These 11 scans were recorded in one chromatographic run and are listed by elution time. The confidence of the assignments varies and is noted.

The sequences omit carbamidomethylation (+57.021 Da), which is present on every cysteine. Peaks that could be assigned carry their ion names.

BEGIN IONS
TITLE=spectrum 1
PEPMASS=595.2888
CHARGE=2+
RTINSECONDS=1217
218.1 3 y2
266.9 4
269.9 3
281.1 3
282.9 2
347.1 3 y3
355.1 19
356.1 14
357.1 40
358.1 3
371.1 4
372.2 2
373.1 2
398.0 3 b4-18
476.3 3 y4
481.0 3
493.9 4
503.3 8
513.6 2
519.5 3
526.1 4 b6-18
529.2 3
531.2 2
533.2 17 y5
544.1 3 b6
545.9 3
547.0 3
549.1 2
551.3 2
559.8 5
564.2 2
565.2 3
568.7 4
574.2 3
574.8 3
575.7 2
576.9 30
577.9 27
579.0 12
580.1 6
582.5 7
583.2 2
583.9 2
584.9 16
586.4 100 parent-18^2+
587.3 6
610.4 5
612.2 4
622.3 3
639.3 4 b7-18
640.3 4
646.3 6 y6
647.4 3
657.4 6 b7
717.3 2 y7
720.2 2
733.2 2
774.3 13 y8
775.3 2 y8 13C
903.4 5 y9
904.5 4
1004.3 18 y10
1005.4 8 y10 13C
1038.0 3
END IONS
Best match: GQTEGALGEEAK (prob. 99%)

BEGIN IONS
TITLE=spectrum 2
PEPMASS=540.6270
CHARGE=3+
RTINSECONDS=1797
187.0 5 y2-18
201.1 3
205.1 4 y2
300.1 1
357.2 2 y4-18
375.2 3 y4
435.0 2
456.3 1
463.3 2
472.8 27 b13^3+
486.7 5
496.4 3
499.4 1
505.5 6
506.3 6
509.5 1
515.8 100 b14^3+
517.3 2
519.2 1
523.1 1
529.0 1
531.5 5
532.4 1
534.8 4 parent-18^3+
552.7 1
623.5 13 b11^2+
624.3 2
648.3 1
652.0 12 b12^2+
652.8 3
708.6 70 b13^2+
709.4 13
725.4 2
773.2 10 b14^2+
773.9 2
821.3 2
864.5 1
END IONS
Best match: KAIADQLKDVYGLEG (prob. 90%)

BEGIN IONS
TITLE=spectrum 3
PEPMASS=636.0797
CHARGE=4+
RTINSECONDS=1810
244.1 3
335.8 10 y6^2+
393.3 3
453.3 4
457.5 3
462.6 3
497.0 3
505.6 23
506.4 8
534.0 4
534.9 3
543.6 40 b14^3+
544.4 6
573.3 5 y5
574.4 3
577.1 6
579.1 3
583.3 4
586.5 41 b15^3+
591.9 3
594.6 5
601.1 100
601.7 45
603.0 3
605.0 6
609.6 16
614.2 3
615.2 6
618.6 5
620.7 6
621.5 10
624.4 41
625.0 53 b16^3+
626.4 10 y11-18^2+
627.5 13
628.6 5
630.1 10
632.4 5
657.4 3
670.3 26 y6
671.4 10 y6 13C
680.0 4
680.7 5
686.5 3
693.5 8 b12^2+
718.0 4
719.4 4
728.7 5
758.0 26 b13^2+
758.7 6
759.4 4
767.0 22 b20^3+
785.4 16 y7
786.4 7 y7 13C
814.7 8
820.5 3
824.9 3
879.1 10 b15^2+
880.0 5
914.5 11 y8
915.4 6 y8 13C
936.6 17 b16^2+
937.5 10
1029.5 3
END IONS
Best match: DRNLLHISHEGLELEDPSLEPK (prob. 90%)

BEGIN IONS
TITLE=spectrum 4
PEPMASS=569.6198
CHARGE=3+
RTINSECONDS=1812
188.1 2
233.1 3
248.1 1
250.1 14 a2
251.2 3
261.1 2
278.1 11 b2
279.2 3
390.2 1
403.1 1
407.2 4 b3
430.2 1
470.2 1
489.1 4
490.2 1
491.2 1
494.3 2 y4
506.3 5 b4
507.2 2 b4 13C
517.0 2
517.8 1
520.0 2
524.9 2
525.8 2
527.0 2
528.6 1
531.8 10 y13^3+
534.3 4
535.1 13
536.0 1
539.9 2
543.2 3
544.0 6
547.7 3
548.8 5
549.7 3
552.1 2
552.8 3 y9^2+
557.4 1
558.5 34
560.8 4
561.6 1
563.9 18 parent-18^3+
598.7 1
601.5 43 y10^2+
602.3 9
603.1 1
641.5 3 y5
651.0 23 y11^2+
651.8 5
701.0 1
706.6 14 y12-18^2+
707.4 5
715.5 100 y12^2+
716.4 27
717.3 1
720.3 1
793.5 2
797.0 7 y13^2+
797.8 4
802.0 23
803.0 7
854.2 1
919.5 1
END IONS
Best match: NYEVPGKDYFFVTK (prob. 99%)

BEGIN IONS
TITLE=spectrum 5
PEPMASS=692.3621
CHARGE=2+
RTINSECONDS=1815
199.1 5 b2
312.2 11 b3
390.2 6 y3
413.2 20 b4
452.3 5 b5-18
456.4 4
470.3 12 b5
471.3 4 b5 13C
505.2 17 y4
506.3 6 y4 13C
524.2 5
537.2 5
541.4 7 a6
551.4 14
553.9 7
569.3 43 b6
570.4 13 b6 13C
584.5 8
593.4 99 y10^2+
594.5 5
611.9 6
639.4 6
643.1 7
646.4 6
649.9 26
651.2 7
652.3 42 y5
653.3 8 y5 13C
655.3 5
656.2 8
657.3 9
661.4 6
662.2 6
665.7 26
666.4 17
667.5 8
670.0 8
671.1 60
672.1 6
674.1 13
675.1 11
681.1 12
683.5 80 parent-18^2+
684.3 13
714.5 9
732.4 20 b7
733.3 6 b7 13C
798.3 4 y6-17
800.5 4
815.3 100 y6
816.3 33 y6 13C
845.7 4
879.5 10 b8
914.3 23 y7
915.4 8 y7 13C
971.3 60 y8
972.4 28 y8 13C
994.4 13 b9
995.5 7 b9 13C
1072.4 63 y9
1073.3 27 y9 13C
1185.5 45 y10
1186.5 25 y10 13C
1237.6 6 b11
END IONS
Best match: VVLTGVYFDNEK (prob. 99%)

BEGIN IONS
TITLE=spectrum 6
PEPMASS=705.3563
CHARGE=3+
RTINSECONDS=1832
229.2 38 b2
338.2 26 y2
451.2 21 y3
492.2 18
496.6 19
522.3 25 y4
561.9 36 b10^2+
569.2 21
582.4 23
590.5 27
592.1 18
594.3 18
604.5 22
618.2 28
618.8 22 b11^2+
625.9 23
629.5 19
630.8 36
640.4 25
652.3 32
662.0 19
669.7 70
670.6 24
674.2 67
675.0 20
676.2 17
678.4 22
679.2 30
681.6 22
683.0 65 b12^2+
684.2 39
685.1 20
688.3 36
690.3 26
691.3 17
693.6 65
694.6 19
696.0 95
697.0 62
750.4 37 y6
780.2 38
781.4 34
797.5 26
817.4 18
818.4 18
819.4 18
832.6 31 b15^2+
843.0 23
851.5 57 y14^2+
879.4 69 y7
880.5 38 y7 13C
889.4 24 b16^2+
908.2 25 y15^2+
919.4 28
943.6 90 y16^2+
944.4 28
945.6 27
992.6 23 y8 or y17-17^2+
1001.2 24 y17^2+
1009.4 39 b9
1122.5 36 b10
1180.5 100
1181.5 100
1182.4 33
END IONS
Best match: IDAIDTHENLLENNAIYR (prob. 99%)

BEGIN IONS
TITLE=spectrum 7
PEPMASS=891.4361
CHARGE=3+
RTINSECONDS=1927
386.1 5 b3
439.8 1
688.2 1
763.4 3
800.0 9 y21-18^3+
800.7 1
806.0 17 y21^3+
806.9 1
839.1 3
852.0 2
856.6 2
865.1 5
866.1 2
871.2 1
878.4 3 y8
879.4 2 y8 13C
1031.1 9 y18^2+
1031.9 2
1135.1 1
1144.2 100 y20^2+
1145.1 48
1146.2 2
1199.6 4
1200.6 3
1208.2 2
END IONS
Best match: AWQPEPCTPEELDKIPDSGIVYK (prob. 60%)

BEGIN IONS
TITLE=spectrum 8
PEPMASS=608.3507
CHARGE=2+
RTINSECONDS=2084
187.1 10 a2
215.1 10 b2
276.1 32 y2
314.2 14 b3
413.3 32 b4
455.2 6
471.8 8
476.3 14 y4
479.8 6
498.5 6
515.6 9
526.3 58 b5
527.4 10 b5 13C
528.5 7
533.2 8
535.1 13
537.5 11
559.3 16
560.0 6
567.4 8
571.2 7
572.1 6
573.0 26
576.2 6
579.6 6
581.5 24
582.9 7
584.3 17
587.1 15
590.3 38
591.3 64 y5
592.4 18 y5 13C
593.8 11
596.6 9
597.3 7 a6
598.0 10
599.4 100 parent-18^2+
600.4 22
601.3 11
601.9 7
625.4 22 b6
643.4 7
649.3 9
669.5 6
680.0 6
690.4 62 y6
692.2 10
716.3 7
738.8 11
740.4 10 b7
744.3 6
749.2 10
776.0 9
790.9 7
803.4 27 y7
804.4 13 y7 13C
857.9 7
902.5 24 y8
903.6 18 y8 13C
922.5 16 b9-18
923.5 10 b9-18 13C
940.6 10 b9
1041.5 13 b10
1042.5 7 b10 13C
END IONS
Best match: DVVVLVDSLTR (prob. 99%)

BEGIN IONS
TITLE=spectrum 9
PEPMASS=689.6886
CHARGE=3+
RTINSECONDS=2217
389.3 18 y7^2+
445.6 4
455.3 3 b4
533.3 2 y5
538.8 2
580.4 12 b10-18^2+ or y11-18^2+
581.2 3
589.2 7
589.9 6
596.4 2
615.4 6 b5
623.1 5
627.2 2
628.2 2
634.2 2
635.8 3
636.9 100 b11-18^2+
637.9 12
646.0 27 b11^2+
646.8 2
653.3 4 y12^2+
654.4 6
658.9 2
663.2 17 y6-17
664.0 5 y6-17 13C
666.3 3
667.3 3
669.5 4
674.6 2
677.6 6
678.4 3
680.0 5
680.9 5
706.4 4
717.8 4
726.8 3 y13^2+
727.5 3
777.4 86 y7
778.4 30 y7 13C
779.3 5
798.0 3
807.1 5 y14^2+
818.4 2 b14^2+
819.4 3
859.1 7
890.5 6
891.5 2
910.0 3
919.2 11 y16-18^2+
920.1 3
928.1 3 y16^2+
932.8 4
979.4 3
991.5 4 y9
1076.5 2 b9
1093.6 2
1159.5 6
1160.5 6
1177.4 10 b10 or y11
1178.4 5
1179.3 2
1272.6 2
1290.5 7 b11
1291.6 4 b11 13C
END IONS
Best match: LVELCFQGETLPFTVEGK (prob. 98%)

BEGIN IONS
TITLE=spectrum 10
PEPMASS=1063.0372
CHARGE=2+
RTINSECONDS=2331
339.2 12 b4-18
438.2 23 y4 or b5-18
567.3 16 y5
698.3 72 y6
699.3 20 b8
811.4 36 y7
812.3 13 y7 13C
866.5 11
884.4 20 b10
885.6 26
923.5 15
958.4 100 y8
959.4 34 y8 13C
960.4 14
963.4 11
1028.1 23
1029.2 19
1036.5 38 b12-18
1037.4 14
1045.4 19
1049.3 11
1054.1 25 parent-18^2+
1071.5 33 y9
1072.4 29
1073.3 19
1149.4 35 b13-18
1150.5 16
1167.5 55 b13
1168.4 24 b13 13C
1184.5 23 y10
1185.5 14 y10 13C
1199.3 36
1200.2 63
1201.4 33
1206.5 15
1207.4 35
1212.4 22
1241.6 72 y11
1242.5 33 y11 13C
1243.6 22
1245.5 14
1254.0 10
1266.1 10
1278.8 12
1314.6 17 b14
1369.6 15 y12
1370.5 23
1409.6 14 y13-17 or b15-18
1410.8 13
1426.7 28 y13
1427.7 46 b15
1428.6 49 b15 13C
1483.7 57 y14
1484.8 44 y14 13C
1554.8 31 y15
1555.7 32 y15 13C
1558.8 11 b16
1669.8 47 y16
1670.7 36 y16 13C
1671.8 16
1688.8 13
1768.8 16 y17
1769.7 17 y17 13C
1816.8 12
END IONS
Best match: EAGVVDAGGQGLIFIMEGAYK (prob. 99%)

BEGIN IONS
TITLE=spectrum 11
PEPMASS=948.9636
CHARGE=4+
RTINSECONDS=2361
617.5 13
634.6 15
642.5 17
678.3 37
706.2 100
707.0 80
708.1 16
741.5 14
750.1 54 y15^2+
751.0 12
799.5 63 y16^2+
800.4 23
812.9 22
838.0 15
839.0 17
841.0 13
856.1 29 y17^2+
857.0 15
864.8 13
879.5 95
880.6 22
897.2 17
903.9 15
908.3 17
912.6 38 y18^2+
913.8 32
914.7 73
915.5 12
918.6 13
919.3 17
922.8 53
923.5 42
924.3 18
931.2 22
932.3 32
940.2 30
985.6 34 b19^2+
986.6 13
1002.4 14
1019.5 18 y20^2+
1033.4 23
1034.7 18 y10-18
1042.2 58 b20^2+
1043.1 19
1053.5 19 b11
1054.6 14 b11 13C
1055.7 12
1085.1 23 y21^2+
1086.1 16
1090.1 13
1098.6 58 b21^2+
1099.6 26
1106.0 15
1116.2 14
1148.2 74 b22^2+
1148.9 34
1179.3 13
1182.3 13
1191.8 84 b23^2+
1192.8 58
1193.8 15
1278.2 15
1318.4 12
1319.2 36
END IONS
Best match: SFGSGAMTNSIEEVDVMDVILVSGSNTTETHPVIGAK (prob. 90%)

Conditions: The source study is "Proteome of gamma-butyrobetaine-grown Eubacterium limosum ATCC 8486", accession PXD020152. The sample originates from Eubacterium limosum. Cells lysed (RIPA, urea/thiourea), TCA precipitated, reduced, alkylated, trypsin digested; online 2D LC (high-pH C18 in 8 fractions, then low-pH C18) on Orbitrap Fusion, data-dependent MS/MS. The peptides result from digestion with trypsin. Instrument used: Orbitrap Fusion. Low-resolution MS/MS; allow 0.5 m/z on fragment masses.